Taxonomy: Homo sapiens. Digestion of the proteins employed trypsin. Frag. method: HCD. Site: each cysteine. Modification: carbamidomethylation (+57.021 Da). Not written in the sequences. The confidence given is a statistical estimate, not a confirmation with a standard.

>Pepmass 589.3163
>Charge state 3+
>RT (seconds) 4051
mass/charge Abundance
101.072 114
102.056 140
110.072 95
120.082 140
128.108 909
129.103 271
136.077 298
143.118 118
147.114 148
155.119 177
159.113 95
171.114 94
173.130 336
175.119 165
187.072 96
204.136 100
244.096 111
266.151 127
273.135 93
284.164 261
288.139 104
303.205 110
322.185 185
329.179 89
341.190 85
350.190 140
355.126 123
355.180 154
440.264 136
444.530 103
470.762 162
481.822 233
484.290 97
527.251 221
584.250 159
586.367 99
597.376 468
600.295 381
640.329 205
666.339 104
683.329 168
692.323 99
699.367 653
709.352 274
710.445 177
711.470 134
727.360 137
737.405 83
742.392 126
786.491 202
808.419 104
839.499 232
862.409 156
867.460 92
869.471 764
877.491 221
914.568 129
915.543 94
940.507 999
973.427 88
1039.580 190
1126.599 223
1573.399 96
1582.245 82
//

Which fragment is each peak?
y1 +K at 147.11 | y2 +G at 204.14 | y3 +V at 303.21 | y4 +H at 440.26 | y5 +C at 600.30 | y6 +V at 699.37 | y6(2+) at 350.19 | y8 +GI at 869.47 | y9 +A at 940.51 | y9(2+) at 470.76 | y10 +V at 1039.58 | y11 +S at 1126.60 | b2 +[Acetyl]-LQ at 284.16 | b3 +G at 341.19 | b5 +EG at 527.25 | b6 +L at 640.33 | b7 +S at 727.36 | y1-18 at 129.10 | b2-18 at 266.15 | b7-18 at 709.35 | b8-18 at 808.42 | a1 at 128.11 | int. GL-28 at 143.12 | int. GL at 171.11 | int. GE at 187.07 | int. GEG at 244.10 | immonium Q at 101.07 | immonium E at 102.06 | immonium H at 110.07

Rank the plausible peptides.
* [Acetyl]-LQGEGLSVAGIVCHVGK, probability 99%

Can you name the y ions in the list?
y1, y2, y3, y4, y5, y6, y8, y9, y10 and y11.

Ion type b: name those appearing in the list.
b2, b3, b5, b6 and b7.

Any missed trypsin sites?
Zero missed sites.

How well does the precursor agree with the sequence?
With a calculated m/z of 589.3137, the error comes to +4.4 ppm.